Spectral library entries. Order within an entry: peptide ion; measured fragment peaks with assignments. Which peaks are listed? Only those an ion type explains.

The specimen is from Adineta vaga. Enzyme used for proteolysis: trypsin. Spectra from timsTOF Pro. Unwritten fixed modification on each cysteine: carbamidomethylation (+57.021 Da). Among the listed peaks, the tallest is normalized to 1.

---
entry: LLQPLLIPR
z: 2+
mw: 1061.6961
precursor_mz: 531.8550
peaks:
  255.144: 0.05  # y2-NH3
  338.214: 0.03  # b3-NH3
  355.239: 0.04  # b3
  385.256: 0.05  # y3
  498.340: 0.08  # y4
  611.429: 0.13  # y5
  708.477: 1.00  # y6
  836.532: 0.18  # y7
How sure: very high

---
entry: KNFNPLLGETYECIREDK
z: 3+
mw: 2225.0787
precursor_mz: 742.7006
peaks:
  487.230: 0.07  # b4-NH3
  504.258: 0.11  # b4
  660.369: 0.04  # y5
  714.396: 0.03  # b6
  737.031: 0.13  # p-NH3³⁺
  820.399: 0.07  # y6
  1013.534: 0.03  # b9
  1112.519: 0.06  # y8
  1399.619: 0.13  # y11
  1722.834: 0.21  # y14
  1965.967: 0.03  # y16-H2O
  1983.946: 0.04  # y16
  2097.984: 0.14  # y17
  2226.090: 1.00  # p
How sure: very high